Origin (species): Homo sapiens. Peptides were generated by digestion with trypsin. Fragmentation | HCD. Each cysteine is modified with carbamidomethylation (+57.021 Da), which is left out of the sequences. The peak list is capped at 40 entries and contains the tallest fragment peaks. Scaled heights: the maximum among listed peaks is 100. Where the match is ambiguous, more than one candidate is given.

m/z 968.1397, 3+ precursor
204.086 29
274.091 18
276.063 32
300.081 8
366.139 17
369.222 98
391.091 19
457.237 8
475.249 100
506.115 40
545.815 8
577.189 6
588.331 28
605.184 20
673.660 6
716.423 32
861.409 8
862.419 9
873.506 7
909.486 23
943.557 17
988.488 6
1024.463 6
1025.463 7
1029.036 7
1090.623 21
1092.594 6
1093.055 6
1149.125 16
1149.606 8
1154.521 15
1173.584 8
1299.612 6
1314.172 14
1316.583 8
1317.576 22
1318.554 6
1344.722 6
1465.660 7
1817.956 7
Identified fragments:
  475.249 y5
  588.331 y6 +L
  716.423 y7 +K
  943.557 y9 +NI
  1090.623 y10 +F
  545.815 y10²⁺
  1817.956 y18
  909.486 y18²⁺
  1149.125 y22²⁺
  276.063 b2 +DC
  391.091 b3 +D
  506.115 b4 +D
  605.184 b5 +V
  457.237 y5-H2O
  577.189 a5
Possible peptides:
- DCDDVLQTHPSGTQSGIFNIKLPGSSK picked at isotope +1 - 75%
- DCDDVLQ[+0.9840]THPSGTQSGIFNIKLPGSSK - 15%
Either deamidation, or the instrument picked a heavier isotope.
Source protein: Fibrinogen alpha chain (FGA, P02671)
Protein positions: 631-657
Species: Homo sapiens
Neutral mass: 2901.397 Da (M+1 peak)